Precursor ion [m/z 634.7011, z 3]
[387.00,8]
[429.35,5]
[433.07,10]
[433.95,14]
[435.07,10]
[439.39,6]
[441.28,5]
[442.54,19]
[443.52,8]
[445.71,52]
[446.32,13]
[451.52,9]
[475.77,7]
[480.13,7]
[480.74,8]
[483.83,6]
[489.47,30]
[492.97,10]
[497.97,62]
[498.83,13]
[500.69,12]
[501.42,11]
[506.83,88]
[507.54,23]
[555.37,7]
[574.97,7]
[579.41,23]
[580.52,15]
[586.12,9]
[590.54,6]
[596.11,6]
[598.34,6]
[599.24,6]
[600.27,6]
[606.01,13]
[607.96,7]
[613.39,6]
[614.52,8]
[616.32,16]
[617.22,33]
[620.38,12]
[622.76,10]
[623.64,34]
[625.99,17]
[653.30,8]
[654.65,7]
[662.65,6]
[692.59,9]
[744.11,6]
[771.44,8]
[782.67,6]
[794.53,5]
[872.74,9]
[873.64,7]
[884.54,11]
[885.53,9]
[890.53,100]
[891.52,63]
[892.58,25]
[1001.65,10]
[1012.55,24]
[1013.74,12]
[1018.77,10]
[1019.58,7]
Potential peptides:
1) RKVTQGTLQPTLYQIR: 0.99
PTMs: none
Formula: C84H144N26O24
Explained intensity: 54%
Bond coverage: 9 of 15
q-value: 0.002
From protein: Protein flightless-1 homolog (Flii, Q9JJ28)
Ion assignments: {"b8-H2O 2+": 433.95, "y7 2+": 445.71, "b9-H2O 2+": 497.97, "b9 2+": 506.83, "b10 2+": 555.37, "y4": 579.41, "b11 2+": 606.01, "b5": 613.39, "y10 2+": 617.22, "b12 2+": 662.65, "y5": 692.59, "b13 2+": 744.11, "b7": 771.44, "b8": 884.54, "y7": 890.53, "y7 iso1": 891.52, "b9": 1012.55, "b9 iso1": 1013.74, "y8": 1018.77, "y8 iso1": 1019.58}

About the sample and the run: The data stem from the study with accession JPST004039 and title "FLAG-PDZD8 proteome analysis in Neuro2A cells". Sample: Mus musculus. The study identifies proteins that associate with PDZD8 in mouse Neuro2A cells. FLAG-PDZD8 complexes were immunopurified from cells stably expressing FLAG-PDZD8 or a control vector, separated by SDS-PAGE and analysed by shotgun proteomics, with proteins found in the control subtracted. Sample details: strain: Neuro2A; material: cells; extract: anti-FLAG immunoprecipitate. Digested with trypsin. Spectra were acquired on LTQ Orbitrap. Expect fragment mass errors of up to 0.5 m/z.